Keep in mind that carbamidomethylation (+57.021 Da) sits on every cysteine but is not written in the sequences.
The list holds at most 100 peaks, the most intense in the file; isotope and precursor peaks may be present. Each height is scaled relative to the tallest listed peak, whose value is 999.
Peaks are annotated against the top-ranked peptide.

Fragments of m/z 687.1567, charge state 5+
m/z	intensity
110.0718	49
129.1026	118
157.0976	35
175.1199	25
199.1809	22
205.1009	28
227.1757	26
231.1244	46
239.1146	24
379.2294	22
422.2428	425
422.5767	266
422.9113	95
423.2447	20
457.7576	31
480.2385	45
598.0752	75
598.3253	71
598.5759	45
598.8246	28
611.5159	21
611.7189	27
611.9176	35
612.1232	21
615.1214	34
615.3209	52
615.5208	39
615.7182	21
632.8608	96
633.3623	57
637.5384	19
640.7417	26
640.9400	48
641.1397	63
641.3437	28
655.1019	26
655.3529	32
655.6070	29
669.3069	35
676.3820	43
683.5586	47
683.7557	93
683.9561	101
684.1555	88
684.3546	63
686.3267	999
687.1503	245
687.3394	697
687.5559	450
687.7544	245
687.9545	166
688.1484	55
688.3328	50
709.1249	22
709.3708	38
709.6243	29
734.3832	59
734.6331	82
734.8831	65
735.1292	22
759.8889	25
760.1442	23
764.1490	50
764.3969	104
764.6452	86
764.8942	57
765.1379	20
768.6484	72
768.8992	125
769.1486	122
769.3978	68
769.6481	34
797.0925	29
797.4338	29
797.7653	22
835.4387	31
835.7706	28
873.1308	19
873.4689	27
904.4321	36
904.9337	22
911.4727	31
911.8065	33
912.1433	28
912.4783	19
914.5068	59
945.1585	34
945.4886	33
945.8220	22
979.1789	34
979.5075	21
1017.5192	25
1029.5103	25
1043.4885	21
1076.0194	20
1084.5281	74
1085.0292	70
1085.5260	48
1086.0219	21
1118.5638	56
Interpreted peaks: 175.1199: y1 +R, 379.2294: y9^3, 632.8608: y10^2 +E, 422.2428: y10^3, 797.0925: y20^3, 835.4387: y21^3 +D, 873.1308: y22^3 +L, 911.4727: y23^3 +D, 945.1585: y24^3 +T, 615.1214: y26^5 +HT, 640.7417: y27^5 +K, 1043.4885: b9, 1084.5281: b19^2, 480.2385: b4-H2O, 205.1009: a2, 683.5586: prec-H2O^5, 683.7557: prec-NH3^5, 110.0718: Imm-H, 422.5767: y10^3 iso1, 422.9113: y10^3 iso2, 423.2447: y10^3 iso3, 615.3209: y26^5 iso1, 615.5208: y26^5 iso2, 615.7182: y26^5 iso3, 633.3623: y10^2 iso1, 640.9400: y27^5 iso1, 641.1397: y27^5 iso2, 641.3437: y27^5 iso3, 683.9561: prec-NH3^5 iso1, 684.1555: prec-NH3^5 iso2, 684.3546: prec-NH3^5 iso3, 797.4338: y20^3 iso1, 797.7653: y20^3 iso2, 835.7706: y21^3 iso1, 873.4689: y22^3 iso1, 911.8065: y23^3 iso1, 912.1433: y23^3 iso2, 912.4783: y23^3 iso3, 945.4886: y24^3 iso1, 945.8220: y24^3 iso2, 1085.0292: b19^2 iso1, 1085.5260: b19^2 iso2, 1086.0219: b19^2 iso3
Top candidate: TMKHTTDLDASKIRSGYFDERYVLSSRVR
Posterior probability: 0.90
Next best: none found
Calculated monoisotopic mass: 3430.7416 Da | Explained intensity: 32% | Bonds covered: 10 of 28 | Residues the ladder does not order: T1-M2, H4-T5, A10-D19, R21-V28

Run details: Derived from Homo sapiens. Proteolysis: trypsin. Spectra were acquired by HCD fragmentation.